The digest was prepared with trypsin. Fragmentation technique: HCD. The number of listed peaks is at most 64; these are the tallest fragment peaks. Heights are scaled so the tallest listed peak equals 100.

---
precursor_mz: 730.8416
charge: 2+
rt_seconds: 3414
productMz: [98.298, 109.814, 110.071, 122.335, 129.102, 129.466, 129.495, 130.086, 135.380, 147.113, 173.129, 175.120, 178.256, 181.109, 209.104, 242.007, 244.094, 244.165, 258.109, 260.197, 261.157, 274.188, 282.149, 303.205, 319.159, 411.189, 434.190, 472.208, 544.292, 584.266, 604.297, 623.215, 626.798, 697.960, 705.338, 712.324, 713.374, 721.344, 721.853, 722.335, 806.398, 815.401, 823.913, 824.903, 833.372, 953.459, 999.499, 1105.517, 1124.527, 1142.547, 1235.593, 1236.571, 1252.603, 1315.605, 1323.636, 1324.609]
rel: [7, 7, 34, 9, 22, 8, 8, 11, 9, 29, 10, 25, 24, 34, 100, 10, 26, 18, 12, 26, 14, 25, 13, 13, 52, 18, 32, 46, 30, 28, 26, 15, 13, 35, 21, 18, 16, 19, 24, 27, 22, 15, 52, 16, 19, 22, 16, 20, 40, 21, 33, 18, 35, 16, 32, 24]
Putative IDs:
1. HAQGNFTTGIDGDK, very high
PTMs: none; Calculated monoisotopic mass: 1459.6692 Da; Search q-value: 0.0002; Neutral mass: 1459.669 Da; Stretches of unproven order: G4-N5, G9-I10, G12-D13
Interpreted peaks:
147.113,y1 +K
319.159,y3 +GD
434.190,y4 +D
604.297,y6 +GI
705.338,y7 +T
806.398,y8 +T
953.459,y9 +F
1124.527,y11 +GN
1252.603,y12 +Q
626.798,y12^2
1323.636,y13 +A
209.104,b2 +HA
129.102,y1-H2O
130.086,y1-NH3
181.109,a2
722.335,parent-NH3^2
110.071,imm H